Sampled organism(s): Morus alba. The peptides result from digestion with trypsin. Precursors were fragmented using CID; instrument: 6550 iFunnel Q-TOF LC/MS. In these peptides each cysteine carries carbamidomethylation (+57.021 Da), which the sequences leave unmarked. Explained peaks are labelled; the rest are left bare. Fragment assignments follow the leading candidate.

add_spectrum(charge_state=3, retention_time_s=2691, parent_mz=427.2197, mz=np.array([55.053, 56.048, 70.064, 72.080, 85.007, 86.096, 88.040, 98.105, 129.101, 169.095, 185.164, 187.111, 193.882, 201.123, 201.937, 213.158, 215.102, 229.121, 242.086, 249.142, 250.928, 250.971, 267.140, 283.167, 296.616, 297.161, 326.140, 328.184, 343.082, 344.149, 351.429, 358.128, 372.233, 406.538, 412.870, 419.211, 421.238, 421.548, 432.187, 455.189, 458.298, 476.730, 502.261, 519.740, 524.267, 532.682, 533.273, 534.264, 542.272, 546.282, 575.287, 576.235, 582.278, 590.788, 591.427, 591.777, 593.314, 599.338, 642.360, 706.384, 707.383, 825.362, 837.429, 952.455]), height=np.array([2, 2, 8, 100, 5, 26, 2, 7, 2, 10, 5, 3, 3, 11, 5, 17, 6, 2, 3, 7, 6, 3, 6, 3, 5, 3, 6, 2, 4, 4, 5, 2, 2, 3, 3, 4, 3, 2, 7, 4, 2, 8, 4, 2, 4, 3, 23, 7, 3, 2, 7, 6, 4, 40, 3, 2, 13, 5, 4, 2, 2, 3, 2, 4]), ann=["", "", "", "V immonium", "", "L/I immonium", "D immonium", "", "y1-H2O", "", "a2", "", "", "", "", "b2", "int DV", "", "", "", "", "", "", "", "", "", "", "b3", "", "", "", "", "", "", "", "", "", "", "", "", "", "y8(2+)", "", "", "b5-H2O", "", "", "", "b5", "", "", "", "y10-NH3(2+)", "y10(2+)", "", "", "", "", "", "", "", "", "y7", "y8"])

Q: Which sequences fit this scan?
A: VIDDVLDDFTK
Match confidence: highly likely

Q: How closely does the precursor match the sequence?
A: Computed m/z 427.2187, giving +2.3 ppm error.

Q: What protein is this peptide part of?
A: Protein FLOWERING LOCUS T (L484_017860, W9S048, Morus notabilis), residues 51 to 61.